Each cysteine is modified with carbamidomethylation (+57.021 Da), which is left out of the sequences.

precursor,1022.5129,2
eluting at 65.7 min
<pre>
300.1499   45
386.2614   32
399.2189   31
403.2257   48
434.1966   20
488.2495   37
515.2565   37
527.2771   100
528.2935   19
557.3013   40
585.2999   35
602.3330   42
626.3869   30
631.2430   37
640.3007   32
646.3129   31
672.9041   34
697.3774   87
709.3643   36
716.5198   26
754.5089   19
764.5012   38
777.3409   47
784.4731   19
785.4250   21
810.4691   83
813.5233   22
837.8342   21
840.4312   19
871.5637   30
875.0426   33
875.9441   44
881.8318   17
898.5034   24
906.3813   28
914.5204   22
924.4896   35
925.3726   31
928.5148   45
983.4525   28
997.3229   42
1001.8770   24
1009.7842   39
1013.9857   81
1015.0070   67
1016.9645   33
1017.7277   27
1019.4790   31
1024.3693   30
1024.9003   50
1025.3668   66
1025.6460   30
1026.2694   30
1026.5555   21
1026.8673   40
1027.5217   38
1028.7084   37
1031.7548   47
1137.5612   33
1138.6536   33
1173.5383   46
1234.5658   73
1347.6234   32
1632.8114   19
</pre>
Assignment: IGQIDGLISQLEMDQQAGK
P(correct): 99%
Modified residues: none
Calculated mass: 2043.0307 Da
Precursor mass error: -9.5 ppm
Intensity explained: 30%
Bonds covered: 9 of 18
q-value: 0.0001
Precursor neutral mass: 2043.011 Da
Specificity: one end was not made by the enzyme
Peak labels:
399.2189 internal IDGL
403.2257 y4
527.2771 b5
646.3129 y6
697.3774 b7
777.3409 y7
810.4691 b8
906.3813 y8
1013.9857 precursor-NH3^2
1019.4790 y9
1138.6536 b11
1234.5658 y11
1347.6234 y12
1632.8114 y15

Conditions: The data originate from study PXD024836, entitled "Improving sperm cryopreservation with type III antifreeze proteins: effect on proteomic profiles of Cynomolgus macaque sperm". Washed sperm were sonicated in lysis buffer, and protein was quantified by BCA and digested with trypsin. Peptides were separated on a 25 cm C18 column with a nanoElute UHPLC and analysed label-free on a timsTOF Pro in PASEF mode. The sample: organism: Macaca fascicularis; material: sperm. The enzyme used for digestion was trypsin. Measured on timsTOF Pro.